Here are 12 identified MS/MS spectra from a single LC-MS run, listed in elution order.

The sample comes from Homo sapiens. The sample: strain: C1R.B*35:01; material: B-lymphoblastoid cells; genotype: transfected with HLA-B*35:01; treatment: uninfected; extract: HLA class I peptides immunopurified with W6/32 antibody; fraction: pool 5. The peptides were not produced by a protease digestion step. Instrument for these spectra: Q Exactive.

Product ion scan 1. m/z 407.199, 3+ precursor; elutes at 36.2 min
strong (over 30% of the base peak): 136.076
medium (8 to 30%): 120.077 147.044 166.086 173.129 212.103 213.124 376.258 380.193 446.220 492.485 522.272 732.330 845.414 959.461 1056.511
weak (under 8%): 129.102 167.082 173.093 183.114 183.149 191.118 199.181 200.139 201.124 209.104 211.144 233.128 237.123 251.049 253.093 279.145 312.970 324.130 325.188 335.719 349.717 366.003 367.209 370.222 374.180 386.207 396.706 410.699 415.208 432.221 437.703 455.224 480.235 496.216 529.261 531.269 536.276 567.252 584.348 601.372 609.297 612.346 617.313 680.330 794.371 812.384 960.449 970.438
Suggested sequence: YPNIDKDHAF
ID confidence: very strong
Lower-ranked matches: n/a
Matched intensity: 41%
Protein's organism: Homo sapiens
Stretches of unproven order: D5-D7
Peak assignments: 136.08 = immonium Y; 166.09 = y1; 233.13 = a2; 237.12 = y2; 324.13 = DHA internal; 325.19 = PNI internal; 374.18 = y3; 480.24 = y8^2; 496.22 = DKDH internal; 732.33 = y6; 845.41 = y7; 959.46 = y8; 1056.51 = y9

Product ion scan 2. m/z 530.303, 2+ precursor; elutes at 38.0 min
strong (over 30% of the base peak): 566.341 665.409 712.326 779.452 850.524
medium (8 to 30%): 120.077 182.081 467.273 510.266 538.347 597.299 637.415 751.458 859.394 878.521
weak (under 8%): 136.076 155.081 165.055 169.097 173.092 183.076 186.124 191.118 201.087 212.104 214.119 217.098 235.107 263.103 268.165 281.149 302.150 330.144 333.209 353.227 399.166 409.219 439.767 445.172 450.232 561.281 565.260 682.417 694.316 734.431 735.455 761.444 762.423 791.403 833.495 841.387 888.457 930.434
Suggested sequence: RPVNVVNVY
ID confidence: very strong
Lower-ranked matches: n/a
Matched intensity: 64%
Protein's organism: Homo sapiens
Stretches of unproven order: R1-V3
Peak assignments: 136.08 = immonium Y; 182.08 = y1; 186.12 = VN-CO internal; 214.12 = VN internal; 281.15 = y2; 333.21 = b6^2; 353.23 = b3; 439.77 = b8^2; 467.27 = b4; 538.35 = a5; 566.34 = b5; 637.42 = a6; 665.41 = b6; 751.46 = a7; 761.44 = b7-H2O; 762.42 = b7-NH3; 779.45 = b7; 850.52 = a8; 878.52 = b8
Probably mixed in: EAFDSTSRF, 2+, precursor 530.24. Ions: 201.09 = b2; 409.22 = y3; 510.27 = y4; 597.30 = y5; 712.33 = y6; 859.39 = y7; 930.43 = y8

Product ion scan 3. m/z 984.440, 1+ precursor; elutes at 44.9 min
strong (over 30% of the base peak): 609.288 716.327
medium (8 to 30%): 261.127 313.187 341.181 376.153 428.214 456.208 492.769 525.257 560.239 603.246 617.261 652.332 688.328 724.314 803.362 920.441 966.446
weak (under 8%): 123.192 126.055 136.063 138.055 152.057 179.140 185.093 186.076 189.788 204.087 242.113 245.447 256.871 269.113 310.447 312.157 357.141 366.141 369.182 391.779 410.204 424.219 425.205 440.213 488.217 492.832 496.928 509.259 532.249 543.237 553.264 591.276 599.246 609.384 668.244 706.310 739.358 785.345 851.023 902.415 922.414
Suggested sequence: M(ox)IDPSGVSY
ID confidence: very strong
Lower-ranked matches: n/a
Matched intensity: 69%
Protein's organism: Homo sapiens
Stretches of unproven order: M1-I2, P4-S5
Peak assignments: 185.09 = PS internal; 242.11 = PSG internal; 261.13 = b2; 269.11 = y2; 312.16 = b3-CH4SO; 341.18 = PSGV internal; 357.14 = DPSG internal; 376.15 = b3; 425.21 = y4; 428.21 = PSGVS internal; 553.26 = b6-CH4SO; 560.24 = b5; 591.28 = y6-H2O; 599.25 = b6-H2O; 609.29 = y6; 617.26 = b6; 652.33 = b7-CH4SO; 706.31 = y7-H2O; 716.33 = b7; 724.31 = y7; 739.36 = b8-CH4SO; 785.35 = b8-H2O; 803.36 = b8; 920.44 = p-CH4SO

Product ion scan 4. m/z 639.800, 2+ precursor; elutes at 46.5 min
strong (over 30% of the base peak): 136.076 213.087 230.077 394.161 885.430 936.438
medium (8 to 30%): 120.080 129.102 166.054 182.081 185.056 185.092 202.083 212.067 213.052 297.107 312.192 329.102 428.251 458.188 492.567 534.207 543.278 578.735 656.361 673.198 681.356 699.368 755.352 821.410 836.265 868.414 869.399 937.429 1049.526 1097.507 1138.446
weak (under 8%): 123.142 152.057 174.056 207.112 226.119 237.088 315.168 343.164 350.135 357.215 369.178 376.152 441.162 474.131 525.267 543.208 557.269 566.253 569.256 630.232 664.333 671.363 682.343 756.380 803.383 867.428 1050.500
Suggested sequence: DNLDKLGEPDY
ID confidence: very strong
Lower-ranked matches: n/a
Matched intensity: 64%
Protein's organism: Homo sapiens
Stretches of unproven order: D1-N2, K5-L6
Peak assignments: 136.08 = immonium Y; 182.08 = y1; 185.09 = PD-CO internal; 202.08 = a2; 212.07 = b2-H2O; 213.05 = b2-NH3; 213.09 = PD internal; 230.08 = b2; 297.11 = y2; 315.17 = a3; 343.16 = b3; 357.22 = LDK internal; 376.15 = y3-H2O; 394.16 = y3; 428.25 = KLGE internal; 441.16 = b4-NH3; 458.19 = b4; 525.27 = y9^2; 569.26 = b5-NH3; 681.36 = b6-H2O; 682.34 = b6-NH3; 699.37 = b6; 756.38 = b7; 803.38 = y7-H2O; 821.41 = y7; 867.43 = b8-H2O; 868.41 = b8-NH3; 885.43 = b8; 936.44 = y8; 1049.53 = y9; 1097.51 = b10

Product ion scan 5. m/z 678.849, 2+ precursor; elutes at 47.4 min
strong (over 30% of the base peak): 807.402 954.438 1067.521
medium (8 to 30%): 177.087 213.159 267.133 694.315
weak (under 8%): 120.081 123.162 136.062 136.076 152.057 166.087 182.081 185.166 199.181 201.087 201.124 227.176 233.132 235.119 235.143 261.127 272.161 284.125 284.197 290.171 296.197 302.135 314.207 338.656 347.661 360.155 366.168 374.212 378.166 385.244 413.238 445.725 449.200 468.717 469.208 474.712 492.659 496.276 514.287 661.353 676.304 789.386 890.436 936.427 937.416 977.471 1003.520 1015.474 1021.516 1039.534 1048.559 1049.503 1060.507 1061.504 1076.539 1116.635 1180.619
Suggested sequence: HPETTQLM(ox)ILSA
ID confidence: very strong
Lower-ranked matches: n/a
Matched intensity: 71%
Protein's organism: Homo sapiens
Stretches of unproven order: H1-P2, E3-Q6, S11-A12
Peak assignments: 177.09 = y2; 199.18 = IL-CO internal; 201.12 = LS internal; 227.18 = IL internal; 233.13 = LM(ox)-CO internal; 235.12 = b2; 261.13 = LM(ox) internal; 272.16 = y3-H2O; 290.17 = y3; 296.20 = ILS-H2O internal; 314.21 = ILS internal; 338.66 = b6-H2O^2; 347.66 = b6^2; 374.21 = LM(ox)I internal; 385.24 = y4-H2O; 468.72 = b8-H2O^2; 469.21 = b8-NH3^2; 676.30 = b6-H2O; 694.32 = b6; 789.39 = b7-H2O; 807.40 = b7; 890.44 = b8-CH4SO; 936.43 = b8-H2O; 937.42 = b8-NH3; 954.44 = b8; 1003.52 = b9-CH4SO; 1049.50 = b9-H2O; 1067.52 = b9; 1180.62 = b10

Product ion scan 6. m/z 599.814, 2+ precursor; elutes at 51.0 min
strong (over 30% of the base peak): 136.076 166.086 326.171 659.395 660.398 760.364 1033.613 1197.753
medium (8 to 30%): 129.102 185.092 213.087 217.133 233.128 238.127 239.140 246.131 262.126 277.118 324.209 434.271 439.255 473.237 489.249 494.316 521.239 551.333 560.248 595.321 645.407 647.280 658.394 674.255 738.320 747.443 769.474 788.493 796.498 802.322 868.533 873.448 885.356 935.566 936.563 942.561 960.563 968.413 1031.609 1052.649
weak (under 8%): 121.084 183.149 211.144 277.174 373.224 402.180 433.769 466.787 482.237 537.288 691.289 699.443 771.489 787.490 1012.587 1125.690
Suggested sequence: DPLLLSGTHVM(ox)
ID confidence: very strong
Lower-ranked matches: n/a
Matched intensity: 15%
Protein's organism: Homo sapiens
Stretches of unproven order: D1-P2, G7-T8, H9-M11
Peak assignments: 185.09 = a2; 213.09 = b2; 326.17 = b3; 402.18 = y3; 439.26 = b4; 560.25 = y5; 647.28 = y6; 760.36 = y7; 873.45 = y8

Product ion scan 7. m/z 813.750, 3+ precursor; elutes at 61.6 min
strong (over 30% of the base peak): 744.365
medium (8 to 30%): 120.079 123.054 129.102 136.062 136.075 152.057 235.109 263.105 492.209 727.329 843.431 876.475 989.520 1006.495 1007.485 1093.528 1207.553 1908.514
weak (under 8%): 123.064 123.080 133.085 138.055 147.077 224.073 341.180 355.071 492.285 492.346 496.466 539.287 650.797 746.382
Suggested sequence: DFTGTIKLLNENSYVPREAGSQ
ID confidence: strong
Lower-ranked matches: n/a
Matched intensity: 53%
Protein's organism: Homo sapiens
Stretches of unproven order: D1-F2, T3-L8, L9-N12, P16-S21
Peak assignments: 120.08 = immonium F; 136.08 = immonium Y; 147.08 = y1; 235.11 = a2; 263.11 = b2; 744.37 = y7; 843.43 = y8; 876.48 = b8; 1006.50 = y9; 1093.53 = y10

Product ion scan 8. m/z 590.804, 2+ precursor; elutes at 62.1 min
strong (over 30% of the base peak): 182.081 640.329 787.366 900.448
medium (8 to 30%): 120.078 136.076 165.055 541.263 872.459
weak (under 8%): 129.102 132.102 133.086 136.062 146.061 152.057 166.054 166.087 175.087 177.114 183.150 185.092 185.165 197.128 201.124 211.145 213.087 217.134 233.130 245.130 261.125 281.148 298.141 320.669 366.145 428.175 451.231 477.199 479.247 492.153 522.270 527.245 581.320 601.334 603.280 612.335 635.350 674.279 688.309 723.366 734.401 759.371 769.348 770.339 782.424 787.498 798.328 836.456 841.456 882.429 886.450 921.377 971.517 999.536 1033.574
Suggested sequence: LPSDQVM(ox)LVY
ID confidence: very strong
Lower-ranked matches: n/a
Matched intensity: 63%
Protein's organism: Homo sapiens
Stretches of unproven order: L1-P2, S3-Q5
Peak assignments: 136.08 = immonium Y; 182.08 = y1; 183.15 = a2; 185.09 = PS internal; 211.15 = b2; 233.13 = M(ox)L-CO internal; 261.13 = M(ox)L internal; 281.15 = y2; 428.18 = PSDQ internal; 527.25 = PSDQV internal; 541.26 = b5; 612.34 = a6; 640.33 = b6; 674.28 = PSDQVM(ox) internal; 723.37 = b7-CH4SO; 759.37 = a7; 769.35 = b7-H2O; 770.34 = b7-NH3; 787.37 = b7; 836.46 = b8-CH4SO; 872.46 = a8; 882.43 = b8-H2O; 900.45 = b8

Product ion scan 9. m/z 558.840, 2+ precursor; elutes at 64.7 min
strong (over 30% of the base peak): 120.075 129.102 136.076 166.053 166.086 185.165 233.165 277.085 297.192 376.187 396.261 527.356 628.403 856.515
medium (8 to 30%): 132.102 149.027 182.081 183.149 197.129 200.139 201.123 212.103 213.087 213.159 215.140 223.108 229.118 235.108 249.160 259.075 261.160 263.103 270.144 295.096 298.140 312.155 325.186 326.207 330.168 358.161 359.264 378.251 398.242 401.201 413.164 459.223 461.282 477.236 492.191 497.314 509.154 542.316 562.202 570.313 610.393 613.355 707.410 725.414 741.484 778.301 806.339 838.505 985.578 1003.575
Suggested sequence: LFDLTPAKVL
ID confidence: very strong
Lower-ranked matches: n/a
Matched intensity: 47%
Protein's organism: Homo sapiens
Stretches of unproven order: P6-A7, K8-V9
Peak assignments: 132.10 = y1; 213.16 = y2-H2O; 233.17 = a2; 261.16 = b2; 270.14 = TPA internal; 297.19 = PAK internal; 312.16 = DLT-H2O internal; 330.17 = DLT internal; 359.26 = y3; 376.19 = b3; 396.26 = PAKV internal; 398.24 = TPAK internal; 477.24 = FDLT internal; 527.36 = y5; 610.39 = y6-H2O; 628.40 = y6; 741.48 = y7; 838.51 = y8-H2O; 856.52 = y8; 985.58 = b9; 1003.58 = y9

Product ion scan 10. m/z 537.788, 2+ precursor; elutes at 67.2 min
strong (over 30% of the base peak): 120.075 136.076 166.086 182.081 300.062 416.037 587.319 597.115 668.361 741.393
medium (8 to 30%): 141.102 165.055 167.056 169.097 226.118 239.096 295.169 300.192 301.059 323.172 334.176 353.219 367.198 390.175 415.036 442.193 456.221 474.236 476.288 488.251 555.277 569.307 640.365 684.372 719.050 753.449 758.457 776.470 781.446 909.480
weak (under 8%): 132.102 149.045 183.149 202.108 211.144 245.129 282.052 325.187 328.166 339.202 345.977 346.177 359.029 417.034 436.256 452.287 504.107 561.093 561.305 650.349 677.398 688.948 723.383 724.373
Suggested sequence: LPFTQPGPAF
ID confidence: very strong
Lower-ranked matches: n/a
Matched intensity: 32%
Protein's organism: Homo sapiens
Stretches of unproven order: L1-P2, F3-Q5, P8-A9
Peak assignments: 166.09 = y1; 183.15 = a2; 211.14 = b2; 226.12 = GPA internal; 323.17 = PGPA internal; 328.17 = PFT-H2O internal; 334.18 = y3; 346.18 = PFT internal; 474.24 = PFTQ internal; 488.25 = y5; 569.31 = b5-H2O; 587.32 = b5; 684.37 = b6; 723.38 = b7-H2O; 724.37 = b7-NH3; 741.39 = b7; 909.48 = b9

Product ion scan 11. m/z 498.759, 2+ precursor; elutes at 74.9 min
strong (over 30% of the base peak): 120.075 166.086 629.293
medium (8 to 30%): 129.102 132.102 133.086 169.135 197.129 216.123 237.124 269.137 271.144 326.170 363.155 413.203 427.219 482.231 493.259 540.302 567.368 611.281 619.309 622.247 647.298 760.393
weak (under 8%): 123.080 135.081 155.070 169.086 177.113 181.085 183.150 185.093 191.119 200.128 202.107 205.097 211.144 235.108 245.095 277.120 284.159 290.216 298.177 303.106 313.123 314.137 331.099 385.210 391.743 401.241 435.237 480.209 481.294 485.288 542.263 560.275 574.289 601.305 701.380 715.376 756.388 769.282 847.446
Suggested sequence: SPVESFIAF
ID confidence: very strong
Lower-ranked matches: n/a
Matched intensity: 39%
Protein's organism: Homo sapiens
Stretches of unproven order: S1-P2, S5-F6
Peak assignments: 166.09 = y1; 185.09 = b2; 237.12 = y2; 284.16 = b3; 326.17 = PVE internal; 385.21 = a4; 413.20 = b4; 482.23 = b5-H2O; 560.28 = PVESF internal; 619.31 = a6; 629.29 = b6-H2O; 647.30 = b6; 760.39 = b7

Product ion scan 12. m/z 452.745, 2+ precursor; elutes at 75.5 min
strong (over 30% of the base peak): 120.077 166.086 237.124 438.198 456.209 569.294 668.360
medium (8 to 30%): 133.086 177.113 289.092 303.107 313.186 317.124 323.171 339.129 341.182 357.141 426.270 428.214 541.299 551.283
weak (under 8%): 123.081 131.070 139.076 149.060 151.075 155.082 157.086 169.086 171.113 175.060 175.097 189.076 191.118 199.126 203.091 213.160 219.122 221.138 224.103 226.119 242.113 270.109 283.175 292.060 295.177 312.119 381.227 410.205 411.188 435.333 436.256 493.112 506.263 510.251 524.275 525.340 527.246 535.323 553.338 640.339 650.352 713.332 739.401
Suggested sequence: DPGSVIVAF
ID confidence: very strong
Lower-ranked matches: n/a
Matched intensity: 57%
Stretches of unproven order: D1-G3
Peak assignments: 155.08 = PG internal; 166.09 = y1; 171.11 = VA internal; 213.16 = VI internal; 237.12 = y2; 242.11 = a3; 270.11 = b3; 339.13 = b4-H2O; 341.18 = PGSV internal; 357.14 = b4; 428.21 = a5; 438.20 = b5-H2O; 456.21 = b5; 541.30 = a6; 551.28 = b6-H2O; 553.34 = PGSVIV internal; 569.29 = b6; 650.35 = b7-H2O; 668.36 = b7; 739.40 = b8